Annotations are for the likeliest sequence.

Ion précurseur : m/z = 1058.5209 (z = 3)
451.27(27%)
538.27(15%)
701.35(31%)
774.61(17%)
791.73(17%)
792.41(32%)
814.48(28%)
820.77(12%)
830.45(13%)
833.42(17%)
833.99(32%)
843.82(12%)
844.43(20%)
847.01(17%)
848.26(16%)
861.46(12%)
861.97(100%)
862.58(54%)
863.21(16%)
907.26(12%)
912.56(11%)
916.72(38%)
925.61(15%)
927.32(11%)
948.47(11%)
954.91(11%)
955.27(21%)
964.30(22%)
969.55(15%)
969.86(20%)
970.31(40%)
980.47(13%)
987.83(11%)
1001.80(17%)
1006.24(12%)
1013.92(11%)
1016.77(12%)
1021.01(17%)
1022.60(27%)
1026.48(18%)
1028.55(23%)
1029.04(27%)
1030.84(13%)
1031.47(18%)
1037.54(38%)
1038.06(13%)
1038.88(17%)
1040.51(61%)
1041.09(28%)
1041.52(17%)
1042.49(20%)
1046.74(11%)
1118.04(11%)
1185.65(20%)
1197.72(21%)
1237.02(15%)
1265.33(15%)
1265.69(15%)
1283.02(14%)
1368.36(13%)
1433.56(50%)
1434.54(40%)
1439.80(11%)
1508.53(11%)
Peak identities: y1 (451.27), y2 (538.27), y3 (701.35), y4 (814.48), y13(2+) (833.99), y14(2+) (861.97), a9 (927.32), y16(2+) (954.91), b9 (955.27), b19-H2O(2+) (980.47), y6 (1026.48), y17(2+) (1029.04), b24(2+) (1237.02), b11 (1265.33), y9-H2O (1265.69), b14 (1508.53)
Hits: {"(+42.01)-M(+15.99)ESSSSSNSYFSVGPTSPSAVVLLYSK(+304.21)": "90%"}
Modified residues: acetylation on the N-terminus, oxidation on M1 and a TMTpro tag on K27 | Formula: C133[13C]7H218N30[15N]2O49S | Calculated monoisotopic mass: 3172.5447 Da | Matched intensity: 28% | Bonds covered: 10 of 26 | Neutral mass: 3172.541 Da | Order not shown by the fragments: M1-S9, S12-V13, P15-V21, V22-L23

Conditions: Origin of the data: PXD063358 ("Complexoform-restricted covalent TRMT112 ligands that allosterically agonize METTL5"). This one is from Homo sapiens. The sample: strain: Ramos; material: cells; extract: streptavidin enrichment of probe-labelled proteins (protein-directed ABPP); method: TMT multiplex, MS3, Orbitrap; multiplexed conditions: DMSO or competitors FWG-1A, FWG-1B, FWG-2A, FWG-2B (50 µM, 3 h) followed by alkyne probes FWG-3A, FWG-3B, FWG-4A, FWG-4B (10 µM, 1 h); fraction: 03. Cleaved with trypsin. Ion dissociation was performed by CID. MS2 resolution: low (0.5 m/z tolerance).